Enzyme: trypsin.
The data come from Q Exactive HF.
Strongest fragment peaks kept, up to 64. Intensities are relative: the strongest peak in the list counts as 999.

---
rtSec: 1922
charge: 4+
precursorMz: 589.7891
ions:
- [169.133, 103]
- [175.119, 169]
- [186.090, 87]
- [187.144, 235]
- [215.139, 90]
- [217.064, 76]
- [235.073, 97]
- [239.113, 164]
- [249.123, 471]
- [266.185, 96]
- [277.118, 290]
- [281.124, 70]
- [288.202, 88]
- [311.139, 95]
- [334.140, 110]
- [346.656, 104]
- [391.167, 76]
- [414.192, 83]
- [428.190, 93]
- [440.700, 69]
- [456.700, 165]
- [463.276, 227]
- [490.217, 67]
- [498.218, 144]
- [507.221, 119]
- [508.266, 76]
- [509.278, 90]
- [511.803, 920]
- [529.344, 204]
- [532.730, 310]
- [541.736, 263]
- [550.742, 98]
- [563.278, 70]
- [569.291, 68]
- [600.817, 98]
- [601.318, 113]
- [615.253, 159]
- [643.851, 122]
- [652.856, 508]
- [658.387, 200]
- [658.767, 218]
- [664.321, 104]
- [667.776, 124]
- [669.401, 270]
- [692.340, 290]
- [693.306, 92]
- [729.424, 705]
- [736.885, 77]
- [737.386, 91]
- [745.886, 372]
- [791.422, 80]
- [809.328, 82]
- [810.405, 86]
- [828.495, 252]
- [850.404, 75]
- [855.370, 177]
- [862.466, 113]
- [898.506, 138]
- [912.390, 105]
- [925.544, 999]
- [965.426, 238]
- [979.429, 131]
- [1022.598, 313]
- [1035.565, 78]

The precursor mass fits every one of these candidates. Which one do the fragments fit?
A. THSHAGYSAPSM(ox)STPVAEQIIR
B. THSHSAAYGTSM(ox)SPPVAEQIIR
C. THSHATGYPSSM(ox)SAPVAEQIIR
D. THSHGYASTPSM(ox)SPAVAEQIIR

Answer: B

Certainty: 99%
Assigned peaks: {"175.119": "y1", "217.064": "int(SM(ox)-18)", "235.073": "int(SM(ox))", "239.113": "b2", "288.202": "y2", "311.139": "b6^2", "346.656": "b7^2", "428.190": "b8^2", "456.700": "b9^2", "463.276": "y8^2", "498.218": "b10-18^2", "507.221": "b10^2", "511.803": "y9^2", "529.344": "y4", "541.736": "b11-18^2", "550.742": "b11^2", "615.253": "b12-18^2", "658.387": "y5", "658.767": "b13-18^2", "667.776": "b13^2", "729.424": "y6", "828.495": "y7", "855.370": "b8", "912.390": "b9", "925.544": "y8", "1022.598": "y9"}
Looks chimeric with: M(ox)DENRFVAVTSTNAAK (3+), giving y8 791.422, b6 809.328, y9 862.466, b8 979.429